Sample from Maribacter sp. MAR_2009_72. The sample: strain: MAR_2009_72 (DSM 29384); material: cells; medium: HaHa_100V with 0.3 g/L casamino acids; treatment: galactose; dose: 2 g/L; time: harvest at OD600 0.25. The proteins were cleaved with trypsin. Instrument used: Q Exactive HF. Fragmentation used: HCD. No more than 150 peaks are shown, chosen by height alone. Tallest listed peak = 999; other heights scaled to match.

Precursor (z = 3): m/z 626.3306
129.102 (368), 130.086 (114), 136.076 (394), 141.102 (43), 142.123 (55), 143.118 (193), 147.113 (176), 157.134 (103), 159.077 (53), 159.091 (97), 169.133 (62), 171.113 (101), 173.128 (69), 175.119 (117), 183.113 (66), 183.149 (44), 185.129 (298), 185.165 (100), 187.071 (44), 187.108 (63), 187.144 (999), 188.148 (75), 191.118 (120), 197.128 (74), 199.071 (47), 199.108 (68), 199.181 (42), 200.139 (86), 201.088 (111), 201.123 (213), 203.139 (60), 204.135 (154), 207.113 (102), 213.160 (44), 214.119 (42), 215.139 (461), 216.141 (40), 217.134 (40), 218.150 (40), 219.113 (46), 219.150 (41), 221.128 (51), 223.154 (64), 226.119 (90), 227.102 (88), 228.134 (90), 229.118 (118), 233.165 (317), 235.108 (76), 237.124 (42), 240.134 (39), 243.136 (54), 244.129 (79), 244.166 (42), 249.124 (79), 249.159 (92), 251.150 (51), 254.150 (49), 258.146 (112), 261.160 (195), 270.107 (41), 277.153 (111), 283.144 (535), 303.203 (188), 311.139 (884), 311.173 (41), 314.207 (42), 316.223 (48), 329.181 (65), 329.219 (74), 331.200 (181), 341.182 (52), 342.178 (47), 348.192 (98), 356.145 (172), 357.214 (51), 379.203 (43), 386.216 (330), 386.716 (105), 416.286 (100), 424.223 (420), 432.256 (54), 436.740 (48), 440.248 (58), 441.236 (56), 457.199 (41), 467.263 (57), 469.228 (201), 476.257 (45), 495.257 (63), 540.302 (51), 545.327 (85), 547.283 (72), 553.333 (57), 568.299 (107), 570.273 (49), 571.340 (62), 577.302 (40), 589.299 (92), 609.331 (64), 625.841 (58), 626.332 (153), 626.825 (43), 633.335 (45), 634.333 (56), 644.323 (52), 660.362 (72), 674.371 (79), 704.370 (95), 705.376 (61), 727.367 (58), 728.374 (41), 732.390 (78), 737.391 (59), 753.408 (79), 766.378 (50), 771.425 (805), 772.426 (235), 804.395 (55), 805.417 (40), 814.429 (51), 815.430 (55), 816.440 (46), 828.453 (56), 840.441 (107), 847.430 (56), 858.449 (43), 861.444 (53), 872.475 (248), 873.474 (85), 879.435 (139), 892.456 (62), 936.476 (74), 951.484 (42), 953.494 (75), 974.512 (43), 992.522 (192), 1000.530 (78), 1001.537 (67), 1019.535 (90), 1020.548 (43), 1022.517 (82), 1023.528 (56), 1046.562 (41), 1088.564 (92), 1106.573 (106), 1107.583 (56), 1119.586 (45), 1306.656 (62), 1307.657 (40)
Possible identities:
1) TIVSGIAESFTPEEIVGK [fairly confident, 90%]
Modifications: none; Monoisotopic mass: 1875.9830 Da; Matched intensity: 41%; Bonds covered: 13 of 17; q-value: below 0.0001; Neutral mass: 1875.970 Da
Peak identities: 129.102 is y1-H2O, 130.086 is y1-NH3, 147.113 is y1, 187.108 is y2-NH3, 187.144 is a2, 188.148 is a2 iso1, 197.128 is b2-H2O, 204.135 is y2, 215.139 is b2, 216.141 is b2 iso1, 226.119 is internal VSG-H2O, 240.134 is internal SGI-H2O, 244.129 is internal VSG, 258.146 is internal SGI, 303.203 is y3, 314.207 is b3, 329.181 is y6-NH3²⁺, 356.145 is internal PEE, 357.214 is internal IVSG, 386.216 is y7²⁺, 386.716 is y7²⁺ iso1, 416.286 is y4, 436.740 is y8²⁺, 440.248 is b5-H2O, 469.228 is internal PEEI, 545.327 is y5, 553.333 is b6-H2O, 568.299 is internal PEEIV, 571.340 is b6, 626.332 is precursor³⁺, 674.371 is y6, 753.408 is b8-H2O, 771.425 is b8, 772.426 is b8 iso1, 840.441 is b9-H2O, 858.449 is b9, 872.475 is y8, 873.474 is y8 iso1, 1019.535 is y9, 1088.564 is b11-H2O, 1106.573 is b11, 1107.583 is b11 iso1, 1306.656 is y12, 1307.657 is y12 iso1